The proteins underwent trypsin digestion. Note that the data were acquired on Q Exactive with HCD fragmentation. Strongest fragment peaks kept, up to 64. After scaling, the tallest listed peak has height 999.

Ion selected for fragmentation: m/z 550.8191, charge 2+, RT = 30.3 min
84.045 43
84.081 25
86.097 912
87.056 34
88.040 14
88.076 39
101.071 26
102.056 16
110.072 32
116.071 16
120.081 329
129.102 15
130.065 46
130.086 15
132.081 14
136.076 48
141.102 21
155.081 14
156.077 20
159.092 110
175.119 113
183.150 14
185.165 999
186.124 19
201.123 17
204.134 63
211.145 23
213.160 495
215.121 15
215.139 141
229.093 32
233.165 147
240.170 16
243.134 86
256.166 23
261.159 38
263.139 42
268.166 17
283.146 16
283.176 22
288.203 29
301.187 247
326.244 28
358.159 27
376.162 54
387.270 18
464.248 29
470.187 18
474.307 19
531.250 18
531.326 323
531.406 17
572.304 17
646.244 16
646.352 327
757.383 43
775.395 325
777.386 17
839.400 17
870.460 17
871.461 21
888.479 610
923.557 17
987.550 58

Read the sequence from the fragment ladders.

Precursor m/z 550.8191 at 2+ works out to 1099.624 Da neutral mass.

Starting from water plus a proton (19.018), the y series reads from the C-terminus:
y1 175.119: +156.101 = R
y2 288.203: +113.084 = L/I
y3 387.270: +99.067 = V
y4 474.307: +87.037 = S
y5 531.326: +57.019 = G
y6 646.352: +115.026 = D
y7 775.395: +129.043 = E
y8 888.479: +113.084 = L/I
y9 987.550: +99.071 = V
The gap from the last y ion to the whole peptide (MH+) is 113.08, which corresponds to L/I

b ladder from the N-terminus, baseline proton = 1.007:
b2 213.160: +212.153 = a gap (could be L/I + V, in either order)
b3 326.244: +113.084 = L/I

The matched peptide reads LVLEDGSVLR and has a calculated mass of 1099.624 Da. Caveat: nothing in these steps tells L from I.

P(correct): 99%
Identified fragments: 175.12 y1, 288.20 y2, 387.27 y3, 474.31 y4, 531.33 y5, 646.35 y6, 775.40 y7, 888.48 y8, 987.55 y9, 213.16 b2, 326.24 b3, 757.38 y7-H2O, 185.17 a2, 215.14 int LE-CO, 243.13 int LE, 358.16 int LED, 84.05 imm. E-H2O, 86.10 imm. L/I, 88.04 imm. D, 102.06 imm. E